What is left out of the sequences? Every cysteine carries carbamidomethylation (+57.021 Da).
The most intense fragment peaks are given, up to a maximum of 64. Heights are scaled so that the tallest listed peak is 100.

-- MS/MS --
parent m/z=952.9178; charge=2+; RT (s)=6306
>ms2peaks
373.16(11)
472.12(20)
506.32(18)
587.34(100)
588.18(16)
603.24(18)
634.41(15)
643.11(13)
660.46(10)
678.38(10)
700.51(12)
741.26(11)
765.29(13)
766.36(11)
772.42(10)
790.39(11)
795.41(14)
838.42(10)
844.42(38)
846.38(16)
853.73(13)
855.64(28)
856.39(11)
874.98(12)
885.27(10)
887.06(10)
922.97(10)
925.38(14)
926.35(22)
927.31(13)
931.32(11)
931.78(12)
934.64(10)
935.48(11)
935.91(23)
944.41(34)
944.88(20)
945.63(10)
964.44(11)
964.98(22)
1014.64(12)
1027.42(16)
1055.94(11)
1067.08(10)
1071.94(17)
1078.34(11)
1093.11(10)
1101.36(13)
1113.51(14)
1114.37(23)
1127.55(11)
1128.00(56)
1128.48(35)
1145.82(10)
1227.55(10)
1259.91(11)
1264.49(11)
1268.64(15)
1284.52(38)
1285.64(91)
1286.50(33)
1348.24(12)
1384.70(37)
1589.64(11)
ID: MSVGFVGNSTCMQEVMK [high, 90%]
Formula: C78H129N21O26S4; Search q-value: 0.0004
Fragment annotation: 506.32: y(4), 603.24: b(6)-H2O, 634.41: y(5), 643.11: y(11)++, 660.46: b(7)-H2O, 678.38: b(7), 765.29: y(6), 925.38: y(7), 944.41: precursor-H2O++, 1113.51: y(9), 1227.55: y(10), 1284.52: y(11)

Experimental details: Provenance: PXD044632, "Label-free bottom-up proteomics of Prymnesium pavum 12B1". The origin of the sample is Prymnesium parvum. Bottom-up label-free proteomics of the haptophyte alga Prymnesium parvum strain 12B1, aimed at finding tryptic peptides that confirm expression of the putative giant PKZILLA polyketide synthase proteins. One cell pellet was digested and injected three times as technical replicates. Sample conditions: strain: 12B1; material: lyophilized cell pellet; extract: tryptic peptides (urea/SDS lysate). The peptides come from proteins digested with trypsin. Note that the data were acquired on Orbitrap Fusion with CID fragmentation. Expect fragment mass errors of up to 0.5 m/z.